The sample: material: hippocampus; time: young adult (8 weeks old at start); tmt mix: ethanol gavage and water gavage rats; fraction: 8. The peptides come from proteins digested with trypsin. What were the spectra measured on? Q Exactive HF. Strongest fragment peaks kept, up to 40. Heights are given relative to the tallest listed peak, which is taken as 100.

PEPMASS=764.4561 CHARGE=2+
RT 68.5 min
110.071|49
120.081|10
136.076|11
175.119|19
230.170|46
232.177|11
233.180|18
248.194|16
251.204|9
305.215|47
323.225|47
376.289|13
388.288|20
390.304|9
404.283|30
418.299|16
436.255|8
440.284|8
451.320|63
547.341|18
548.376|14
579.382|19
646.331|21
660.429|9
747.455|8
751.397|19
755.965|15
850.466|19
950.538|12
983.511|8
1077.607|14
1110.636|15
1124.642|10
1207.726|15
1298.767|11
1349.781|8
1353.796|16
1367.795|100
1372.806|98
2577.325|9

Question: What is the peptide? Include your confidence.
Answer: [+304.2071]-VSMEVVQK[+304.2071] - 0.99

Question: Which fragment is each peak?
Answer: 305.215 [whole tag] | 376.289 [a(1)+] | 404.283 [b(1)+] | 451.320 [y(1)+] | 579.382 [y(2)+] | 751.397 [b(4)+] | 850.466 [b(5)+] | 1077.607 [b(7)+] | 1124.642 [y(7)+]